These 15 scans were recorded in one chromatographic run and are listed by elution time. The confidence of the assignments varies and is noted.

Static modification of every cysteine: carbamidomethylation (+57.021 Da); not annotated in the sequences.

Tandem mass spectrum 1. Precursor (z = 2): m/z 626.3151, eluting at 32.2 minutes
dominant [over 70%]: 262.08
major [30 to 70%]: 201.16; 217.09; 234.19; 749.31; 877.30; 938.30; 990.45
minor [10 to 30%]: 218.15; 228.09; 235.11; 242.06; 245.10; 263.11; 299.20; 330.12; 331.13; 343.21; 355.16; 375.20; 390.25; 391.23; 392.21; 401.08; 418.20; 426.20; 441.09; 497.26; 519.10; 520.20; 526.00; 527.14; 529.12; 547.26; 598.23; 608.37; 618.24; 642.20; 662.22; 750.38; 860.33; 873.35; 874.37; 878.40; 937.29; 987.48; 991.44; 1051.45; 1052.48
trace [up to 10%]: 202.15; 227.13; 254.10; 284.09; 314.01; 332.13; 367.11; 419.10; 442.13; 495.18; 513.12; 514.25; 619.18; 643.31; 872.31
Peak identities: 262.08 is b2; 749.31 is y7; 234.19 is a2; 990.45 is y9; 877.30 is y8; 245.10 is b2-17; 218.15 is y2; 375.20 is b3 or y7^2; 860.33 is y8-17; 418.20 is y4; 547.26 is y5; 662.22 is y6; 750.38 is y7 iso1; 991.44 is y9 iso1; 878.40 is y8 iso1
Best match: FNLQSDESIAK (confidence 99%)
Mods: none; Molecular formula: C54H86N14O20; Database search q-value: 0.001; Protein's organism: Bacillus subtilis; Neutral mass: 1250.616 Da; Peptide ends: one end was not made by the enzyme

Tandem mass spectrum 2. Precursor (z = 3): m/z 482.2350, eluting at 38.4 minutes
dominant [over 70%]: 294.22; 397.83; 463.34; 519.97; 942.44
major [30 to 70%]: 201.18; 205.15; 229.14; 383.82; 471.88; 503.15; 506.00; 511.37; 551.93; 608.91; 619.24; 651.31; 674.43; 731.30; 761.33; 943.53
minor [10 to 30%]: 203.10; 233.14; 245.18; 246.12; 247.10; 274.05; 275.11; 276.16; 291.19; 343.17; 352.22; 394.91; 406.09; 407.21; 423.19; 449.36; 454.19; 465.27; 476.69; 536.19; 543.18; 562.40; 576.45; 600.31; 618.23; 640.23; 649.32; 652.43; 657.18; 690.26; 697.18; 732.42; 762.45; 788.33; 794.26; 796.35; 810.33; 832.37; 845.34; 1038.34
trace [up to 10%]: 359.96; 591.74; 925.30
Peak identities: 397.83 is b7^2; 519.97 is b9^2; 463.34 is b8^2; 942.44 is y8; 294.22 is y2; 201.18 is a2; 674.43 is y11^2; 551.93 is y9^2; 471.88 is y8^2; 608.91 is y10^2; 943.53 is y8 iso1; 651.31 is y5; 229.14 is b2; 503.15 is b4; 394.91 is y6^2; 407.21 is y3; 794.26 is b7; 576.45 is b10^2; 423.19 is y7^2; 343.17 is b3; 454.19 is b8-18^2; 788.33 is y6; 600.31 is b5; 845.34 is y7; 652.43 is y5 iso1; 1038.34 is b9; 657.18 is b6; 925.30 is b8
Best match: PMNCPGHMLIFK (confidence 99%)
Mods: only the fixed ones; Molecular formula: C64H101N17O15S3; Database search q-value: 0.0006; Protein's organism: Bacillus subtilis; Neutral mass: 1443.683 Da

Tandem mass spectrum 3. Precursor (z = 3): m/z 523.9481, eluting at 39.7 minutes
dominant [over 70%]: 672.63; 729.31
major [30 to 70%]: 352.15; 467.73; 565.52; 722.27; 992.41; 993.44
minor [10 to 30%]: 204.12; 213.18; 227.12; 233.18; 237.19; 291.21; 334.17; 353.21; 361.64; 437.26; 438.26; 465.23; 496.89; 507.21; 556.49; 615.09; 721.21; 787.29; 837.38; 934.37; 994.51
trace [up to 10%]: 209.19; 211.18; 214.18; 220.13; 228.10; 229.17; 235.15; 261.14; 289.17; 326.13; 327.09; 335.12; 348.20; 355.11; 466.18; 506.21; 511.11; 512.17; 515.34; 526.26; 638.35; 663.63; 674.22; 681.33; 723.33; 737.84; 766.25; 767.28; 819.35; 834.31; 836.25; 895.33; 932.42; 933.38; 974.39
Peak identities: 672.63 is y13^2; 729.31 is y14^2; 992.41 is y10; 565.52 is y11^2; 496.89 is y10^2; 556.49 is y11-18^2; 227.12 is b2; 615.09 is y12^2; 291.21 is y3; 204.12 is y2; 438.26 is y4; 507.21 is y5-18; 766.25 is y8; 638.35 is y6; 355.11 is y7^2; 209.19 is b2-18; 895.33 is y9; 932.42 is b9
Best match: LLDVHPQ(+0.98)GAISFSGK (confidence 95%)
Mods: deamidation on Q7; Molecular formula: C71H112N18O22; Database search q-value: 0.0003; Protein's organism: Bacillus subtilis; Neutral mass: 1568.822 Da

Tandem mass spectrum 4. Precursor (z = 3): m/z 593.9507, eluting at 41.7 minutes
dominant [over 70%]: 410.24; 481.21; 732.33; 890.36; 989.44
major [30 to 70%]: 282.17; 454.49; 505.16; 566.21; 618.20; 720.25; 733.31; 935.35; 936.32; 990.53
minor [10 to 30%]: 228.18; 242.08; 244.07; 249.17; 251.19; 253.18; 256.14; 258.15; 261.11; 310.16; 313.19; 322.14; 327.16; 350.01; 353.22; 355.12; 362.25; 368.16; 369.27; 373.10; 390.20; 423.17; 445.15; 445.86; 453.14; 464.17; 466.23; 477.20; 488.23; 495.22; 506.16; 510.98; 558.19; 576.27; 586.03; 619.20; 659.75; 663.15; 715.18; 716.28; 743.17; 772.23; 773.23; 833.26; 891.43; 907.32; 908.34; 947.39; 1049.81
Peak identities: 732.33 is y6; 505.16 is y4; 618.20 is y5; 935.35 is b7; 733.31 is y6 iso1; 390.20 is y3; 715.18 is b5; 350.01 is b2; 506.16 is y4 iso1; 659.75 is y11^2; 772.23 is b6; 322.14 is a2; 619.20 is y5 iso1; 445.15 is b3-18; 253.18 is y4^2; 373.10 is y3-17; 423.17 is y7^2
Best match: YWLHN(+0.98)GYINIDNEK (confidence 95%)
Mods: deamidation on N5; Molecular formula: C82H114N20O25; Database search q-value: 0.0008; Protein's organism: Bacillus subtilis; Neutral mass: 1778.830 Da

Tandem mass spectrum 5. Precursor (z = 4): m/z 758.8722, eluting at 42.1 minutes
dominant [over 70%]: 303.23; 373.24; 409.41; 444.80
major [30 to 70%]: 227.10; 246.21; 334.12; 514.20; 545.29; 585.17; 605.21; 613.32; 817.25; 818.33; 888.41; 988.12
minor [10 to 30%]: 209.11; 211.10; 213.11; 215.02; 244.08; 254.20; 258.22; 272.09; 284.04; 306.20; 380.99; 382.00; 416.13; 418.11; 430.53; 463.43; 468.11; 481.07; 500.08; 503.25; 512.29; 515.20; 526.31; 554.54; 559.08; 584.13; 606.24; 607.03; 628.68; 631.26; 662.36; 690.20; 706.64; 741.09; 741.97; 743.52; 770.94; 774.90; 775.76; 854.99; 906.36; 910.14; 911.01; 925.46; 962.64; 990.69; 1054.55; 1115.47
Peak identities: 303.23 is b5^2; 373.24 is y3; 444.80 is b8^2; 409.41 is b7^2; 605.21 is b5; 817.25 is b7; 613.32 is y15^3; 888.41 is b8; 818.33 is b7 iso1; 514.20 is b14^3; 526.31 is b9^2; 962.64 is y16^2 or b25^3; 770.94 is b14^2; 662.36 is b12^2; 606.24 is b5 iso1; 774.90 is y13^2; 209.11 is a2; 854.99 is y14^2
Best match: HVRPDPDAYGSQCGLTEILRETYPEK isolated at M+1 (confidence 99%)
Mods: only the fixed ones; Molecular formula: C131H203N37O44S; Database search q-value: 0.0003; Protein's organism: Bacillus subtilis; Neutral mass: 3031.460 Da (M+1 peak)

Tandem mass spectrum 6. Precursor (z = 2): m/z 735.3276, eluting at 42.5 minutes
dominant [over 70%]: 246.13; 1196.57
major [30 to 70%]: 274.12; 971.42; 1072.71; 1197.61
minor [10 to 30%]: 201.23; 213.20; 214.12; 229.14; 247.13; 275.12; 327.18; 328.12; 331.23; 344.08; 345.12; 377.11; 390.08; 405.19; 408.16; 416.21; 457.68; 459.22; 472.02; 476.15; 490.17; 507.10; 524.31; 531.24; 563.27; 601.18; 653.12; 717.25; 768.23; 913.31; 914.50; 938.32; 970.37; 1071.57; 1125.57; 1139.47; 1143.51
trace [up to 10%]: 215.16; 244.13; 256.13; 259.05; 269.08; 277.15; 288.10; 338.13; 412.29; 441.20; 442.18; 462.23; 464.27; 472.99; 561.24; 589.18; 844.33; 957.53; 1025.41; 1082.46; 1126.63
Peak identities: 246.13 is a2; 1196.57 is y11; 274.12 is b2; 1197.61 is y11 iso1; 653.12 is y4; 1139.47 is y10; 524.31 is y3; 938.32 is y7; 331.23 is b3; 768.23 is y5; 589.18 is b7; 1025.41 is y8; 1082.46 is y9; 256.13 is b2-18; 441.20 is y6^2; 338.13 is y2
Best match: SWGGGSGLDEWYR (confidence 99%)
Mods: none; Molecular formula: C66H88N18O21; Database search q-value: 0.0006; Protein's organism: Bacillus subtilis; Neutral mass: 1468.641 Da; Peptide ends: one end was not made by the enzyme

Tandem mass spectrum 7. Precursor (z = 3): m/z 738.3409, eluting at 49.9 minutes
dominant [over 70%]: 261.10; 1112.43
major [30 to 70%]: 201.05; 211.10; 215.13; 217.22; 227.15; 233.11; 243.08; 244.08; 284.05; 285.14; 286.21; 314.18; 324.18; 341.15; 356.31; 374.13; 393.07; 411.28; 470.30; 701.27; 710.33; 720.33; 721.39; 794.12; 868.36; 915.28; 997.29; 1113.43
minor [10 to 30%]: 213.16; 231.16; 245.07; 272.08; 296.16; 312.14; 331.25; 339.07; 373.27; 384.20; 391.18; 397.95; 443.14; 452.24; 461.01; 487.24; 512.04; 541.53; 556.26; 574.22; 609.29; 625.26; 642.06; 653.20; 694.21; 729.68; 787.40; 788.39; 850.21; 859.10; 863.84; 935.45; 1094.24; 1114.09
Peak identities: 1112.43 is y9; 261.10 is b2; 341.15 is y3; 233.11 is a2; 284.05 is y2; 374.13 is b3; 1113.43 is y9 iso1; 997.29 is y8; 243.08 is b2-18; 868.36 is y7; 470.30 is y4; 850.21 is y7-18; 556.26 is b5-18; 452.24 is y4-18; 487.24 is b4; 642.06 is y11^2; 609.29 is b11^2; 574.22 is b5; 863.84 is y15^2
Best match: YPIISIEDGLDEN(-17.03)DWEGHK (confidence 65%)
Neutral mass: 2212.001 Da

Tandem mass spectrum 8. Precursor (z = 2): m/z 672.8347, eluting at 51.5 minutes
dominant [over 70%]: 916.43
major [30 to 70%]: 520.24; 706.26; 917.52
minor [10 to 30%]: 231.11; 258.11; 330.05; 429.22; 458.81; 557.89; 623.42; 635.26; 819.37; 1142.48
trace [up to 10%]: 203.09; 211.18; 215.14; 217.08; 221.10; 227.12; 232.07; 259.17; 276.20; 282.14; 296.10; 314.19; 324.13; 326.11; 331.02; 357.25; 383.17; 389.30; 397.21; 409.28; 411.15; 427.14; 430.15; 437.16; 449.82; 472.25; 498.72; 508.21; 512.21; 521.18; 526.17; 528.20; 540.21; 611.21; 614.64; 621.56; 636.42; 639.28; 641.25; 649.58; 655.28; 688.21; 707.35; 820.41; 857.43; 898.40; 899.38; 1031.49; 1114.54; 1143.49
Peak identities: 916.43 is y8; 706.26 is y6; 917.52 is y8 iso1; 520.24 is y4; 458.81 is y8^2; 623.42 is y11^2; 231.11 is b2; 635.26 is y5; 819.37 is y7; 258.11 is y2-18; 1142.48 is a11; 557.89 is y10^2; 429.22 is b4; 707.35 is y6 iso1; 296.10 is b3-18; 276.20 is y2; 820.41 is y7 iso1; 521.18 is y4 iso1; 898.40 is y8-18; 389.30 is y3; 203.09 is a2; 526.17 is b5; 1031.49 is y9; 411.15 is b4-18; 636.42 is y5 iso1; 1114.54 is y10; 430.15 is b4 iso1; 314.19 is b3; 639.28 is b6; 508.21 is b5-18
Best match: VMT(-18.01)DPIADMLTR (confidence 90%)
Mods: dehydration on T3; Molecular formula: C57H97N15O18S2; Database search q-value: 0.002; Protein's organism: Bacillus subtilis; Neutral mass: 1343.655 Da

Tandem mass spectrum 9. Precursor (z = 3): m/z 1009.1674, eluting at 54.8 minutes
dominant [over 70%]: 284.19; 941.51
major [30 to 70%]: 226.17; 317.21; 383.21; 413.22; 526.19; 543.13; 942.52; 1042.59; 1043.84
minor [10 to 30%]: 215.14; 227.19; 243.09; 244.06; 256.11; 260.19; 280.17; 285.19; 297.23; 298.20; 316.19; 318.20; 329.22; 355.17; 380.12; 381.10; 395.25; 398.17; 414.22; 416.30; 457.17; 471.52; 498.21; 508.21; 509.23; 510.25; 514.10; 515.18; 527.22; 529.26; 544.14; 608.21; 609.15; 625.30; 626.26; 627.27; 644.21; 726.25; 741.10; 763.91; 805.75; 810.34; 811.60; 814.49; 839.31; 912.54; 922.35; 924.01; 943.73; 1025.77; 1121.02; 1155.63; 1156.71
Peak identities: 941.51 is y9; 942.52 is y9 iso1; 317.21 is y3; 1042.59 is y10; 509.23 is b5-18; 244.06 is b2; 416.30 is y4; 529.26 is y5; 380.12 is b4-18; 260.19 is y2; 1155.63 is y11; 763.91 is b13^2; 608.21 is b6-18; 1156.71 is y11 iso1; 398.17 is b4
Best match: QN(+0.98)PGEVCPAKWEEGGETLTPSLDLVGKI (confidence 65%); else Q(+0.98)NPGEVCPAKWEEGGETLTPSLDLVGKI (confidence 35%)
Protein's organism: Bacillus subtilis; Neutral mass: 3024.480 Da

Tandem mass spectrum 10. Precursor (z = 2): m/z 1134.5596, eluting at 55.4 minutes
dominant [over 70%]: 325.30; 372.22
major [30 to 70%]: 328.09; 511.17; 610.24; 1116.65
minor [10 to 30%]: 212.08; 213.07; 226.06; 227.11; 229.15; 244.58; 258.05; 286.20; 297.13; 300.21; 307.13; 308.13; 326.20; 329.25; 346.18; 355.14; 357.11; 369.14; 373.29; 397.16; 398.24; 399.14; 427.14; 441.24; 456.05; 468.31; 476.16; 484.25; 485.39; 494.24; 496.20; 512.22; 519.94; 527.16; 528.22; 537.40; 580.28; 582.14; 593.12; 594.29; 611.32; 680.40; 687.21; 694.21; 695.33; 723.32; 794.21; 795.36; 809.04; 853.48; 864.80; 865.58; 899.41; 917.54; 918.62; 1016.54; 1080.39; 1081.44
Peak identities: 372.22 is y3; 325.30 is b3; 511.17 is b4; 610.24 is b5; 308.13 is b3-17; 917.54 is y8; 494.24 is b4-17; 212.08 is b2; 373.29 is y3 iso1; 1080.39 is y9; 307.13 is b3-18; 297.13 is a3; 723.32 is b6; 355.14 is y3-17; 1081.44 is y9 iso1; 899.41 is y8-18; 468.31 is y4-17; 918.62 is y8 iso1
Best match: NPLWVLAYDDYPM(+15.99)TSIPQK isolated at M+1 (confidence 99%)
Mods: oxidation on M13; Molecular formula: C105H155N23O31S; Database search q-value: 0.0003; Protein's organism: Bacillus subtilis; Neutral mass: 2267.105 Da (M+1 peak)

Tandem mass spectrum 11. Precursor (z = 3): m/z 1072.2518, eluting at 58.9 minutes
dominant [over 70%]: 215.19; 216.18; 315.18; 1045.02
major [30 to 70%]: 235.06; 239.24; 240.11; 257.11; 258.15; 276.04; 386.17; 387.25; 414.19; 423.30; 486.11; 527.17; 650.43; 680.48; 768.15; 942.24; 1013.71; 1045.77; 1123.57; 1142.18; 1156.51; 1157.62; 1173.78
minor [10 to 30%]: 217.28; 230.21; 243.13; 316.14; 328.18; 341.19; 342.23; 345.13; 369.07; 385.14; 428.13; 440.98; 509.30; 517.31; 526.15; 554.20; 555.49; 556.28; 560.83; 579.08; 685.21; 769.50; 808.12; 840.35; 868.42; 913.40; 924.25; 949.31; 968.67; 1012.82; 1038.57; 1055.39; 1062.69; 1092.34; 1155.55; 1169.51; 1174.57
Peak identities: 216.18 is b2; 315.18 is b3; 1045.02 is y19^2; 414.19 is b4; 1123.57 is y10; 527.17 is b5; 1173.78 is y22^2; 942.24 is b18^2; 868.42 is b8; 840.35 is y15^2 or a8; 968.67 is b19-18^2 or y9-18; 509.30 is b5-18; 345.13 is y3; 328.18 is y3-17
Best match: SQVVLIDITGVPVVDTM(+15.99)VAHHIIQASEAVR isolated at M+1 (confidence 85%)
Mods: oxidation on M17; Molecular formula: C141H237N39O44S; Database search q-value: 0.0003; Protein's organism: Bacillus subtilis; Neutral mass: 3213.734 Da (M+1 peak)

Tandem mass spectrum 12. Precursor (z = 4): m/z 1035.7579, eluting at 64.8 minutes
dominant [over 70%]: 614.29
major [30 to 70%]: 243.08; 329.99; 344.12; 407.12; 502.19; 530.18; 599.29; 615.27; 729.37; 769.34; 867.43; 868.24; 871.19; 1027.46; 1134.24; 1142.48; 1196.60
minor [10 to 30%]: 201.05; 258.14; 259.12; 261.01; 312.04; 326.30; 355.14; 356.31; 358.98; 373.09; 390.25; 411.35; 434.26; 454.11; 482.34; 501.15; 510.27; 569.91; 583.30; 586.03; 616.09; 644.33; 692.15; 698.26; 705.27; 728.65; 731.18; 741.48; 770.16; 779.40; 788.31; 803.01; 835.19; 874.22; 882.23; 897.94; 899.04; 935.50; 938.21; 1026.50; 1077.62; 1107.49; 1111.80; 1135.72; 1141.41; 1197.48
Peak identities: 614.29 is b5; 867.43 is b8; 1027.46 is y8; 868.24 is b8 iso1; 769.34 is y6; 599.29 is b11^2; 729.37 is b13^2; 1196.60 is b11; 407.12 is y3; 1134.24 is y19^2; 615.27 is b5 iso1; 698.26 is y5; 1141.41 is y9; 770.16 is y6 iso1; 501.15 is b4; 1197.48 is b11 iso1; 373.09 is b3; 434.26 is b8^2; 355.14 is b3-18
Best match: RSEQLPGVAEEFLETDAPVFWAQQGLVNEEAYQM(+15.99)LK isolated at M+1 (confidence 45%); else RSEQLPGVAEEFLETDAPVFWAQQGLVN(+0.98)EEAYQM(+15.99)LK (confidence 40%)
Protein's organism: Bacillus subtilis; Neutral mass: 4139.002 Da (M+1 peak)

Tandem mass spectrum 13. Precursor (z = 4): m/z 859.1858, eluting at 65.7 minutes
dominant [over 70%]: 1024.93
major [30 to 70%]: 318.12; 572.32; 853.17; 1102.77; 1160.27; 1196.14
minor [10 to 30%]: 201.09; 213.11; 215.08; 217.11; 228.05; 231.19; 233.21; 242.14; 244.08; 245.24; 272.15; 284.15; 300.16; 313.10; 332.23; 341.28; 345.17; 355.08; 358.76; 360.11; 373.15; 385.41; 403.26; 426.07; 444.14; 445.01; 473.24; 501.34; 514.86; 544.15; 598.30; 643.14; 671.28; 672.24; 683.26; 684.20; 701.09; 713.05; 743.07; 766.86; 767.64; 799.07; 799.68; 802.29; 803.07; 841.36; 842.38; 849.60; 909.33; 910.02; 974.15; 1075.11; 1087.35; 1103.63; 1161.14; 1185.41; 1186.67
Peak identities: 1024.93 is y18^2; 1160.27 is y21^2; 853.17 is y15^2; 1102.77 is y20^2; 572.32 is b6; 473.24 is b5; 841.36 is y23^3; 974.15 is y17^2; 671.28 is b7; 909.33 is y16^2; 360.11 is b4
Best match: AGACLVVAGLMADGVTEITGLEHIDRGYSSLEK isolated at M+1 (confidence 90%)
Mods: only the fixed ones; Molecular formula: C147H242N40O50S2; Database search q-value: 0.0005; Protein's organism: Bacillus subtilis; Neutral mass: 3432.714 Da (M+1 peak)

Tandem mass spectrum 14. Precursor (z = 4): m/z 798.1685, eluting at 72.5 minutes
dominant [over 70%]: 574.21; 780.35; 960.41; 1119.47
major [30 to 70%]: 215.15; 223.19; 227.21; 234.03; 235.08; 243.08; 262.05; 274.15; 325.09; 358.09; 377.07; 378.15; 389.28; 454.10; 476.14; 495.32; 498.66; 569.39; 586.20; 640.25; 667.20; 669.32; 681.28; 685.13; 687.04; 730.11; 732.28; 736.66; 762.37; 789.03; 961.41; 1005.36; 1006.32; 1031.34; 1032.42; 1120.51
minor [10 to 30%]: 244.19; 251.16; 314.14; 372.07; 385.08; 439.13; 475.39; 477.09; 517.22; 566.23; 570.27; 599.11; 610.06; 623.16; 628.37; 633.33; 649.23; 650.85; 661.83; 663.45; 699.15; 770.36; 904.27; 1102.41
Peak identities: 574.21 is y5; 960.41 is y9; 274.15 is y2; 1031.34 is y10; 389.28 is y3; 1032.42 is y10 iso1; 495.32 is b5; 961.41 is y9 iso1; 649.23 is b7; 517.22 is y4; 1102.41 is y11; 372.07 is y3-17
Best match: GKPVLPGVAYLEMAYAAINQAAGSEIGQDVR isolated at M+1 (confidence 85%)
Mods: none; Molecular formula: C141H226N38O44S; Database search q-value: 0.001; Protein's organism: Bacillus subtilis; Neutral mass: 3188.645 Da (M+1 peak)

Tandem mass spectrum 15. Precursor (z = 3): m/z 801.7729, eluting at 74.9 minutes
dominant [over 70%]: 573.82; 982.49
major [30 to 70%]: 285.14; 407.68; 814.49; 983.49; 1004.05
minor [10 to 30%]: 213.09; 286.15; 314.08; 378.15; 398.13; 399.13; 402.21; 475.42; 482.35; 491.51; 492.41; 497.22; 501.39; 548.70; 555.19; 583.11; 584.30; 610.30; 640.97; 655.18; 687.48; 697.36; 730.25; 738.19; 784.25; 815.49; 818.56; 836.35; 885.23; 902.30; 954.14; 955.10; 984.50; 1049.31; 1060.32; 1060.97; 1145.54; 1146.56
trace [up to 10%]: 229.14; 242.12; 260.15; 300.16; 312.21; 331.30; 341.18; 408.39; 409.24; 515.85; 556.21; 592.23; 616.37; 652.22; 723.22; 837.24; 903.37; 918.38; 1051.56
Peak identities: 982.49 is y10; 983.49 is y10 iso1; 285.14 is b3; 814.49 is y8; 407.68 is y8^2; 1145.54 is b11; 398.13 is b4; 402.21 is y4; 687.48 is y13^2; 954.14 is y18^2; 497.22 is b5; 1060.32 is y20^2; 815.49 is y8 iso1; 501.39 is y5; 610.30 is b6; 260.15 is y2; 331.30 is y3; 242.12 is y2-18; 616.37 is y6
Best match: GVQLVLDAVLDYLPAPTDVAAIK plus a sodium ion in place of a proton (+21.982 Da), site not determined (confidence 90%)
Protein's organism: Bacillus subtilis; Neutral mass: 2402.297 Da

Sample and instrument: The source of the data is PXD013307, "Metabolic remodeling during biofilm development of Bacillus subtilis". Species sampled: Bacillus subtilis subsp. subtilis NCIB 3610 = ATCC 6051 = DSM 10. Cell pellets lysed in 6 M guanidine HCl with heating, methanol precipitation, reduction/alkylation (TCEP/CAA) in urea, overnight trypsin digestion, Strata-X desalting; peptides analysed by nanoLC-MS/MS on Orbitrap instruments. Cleaved with trypsin. The fragmentation method was HCD. The fragment scans are low resolution (about ±0.5 m/z).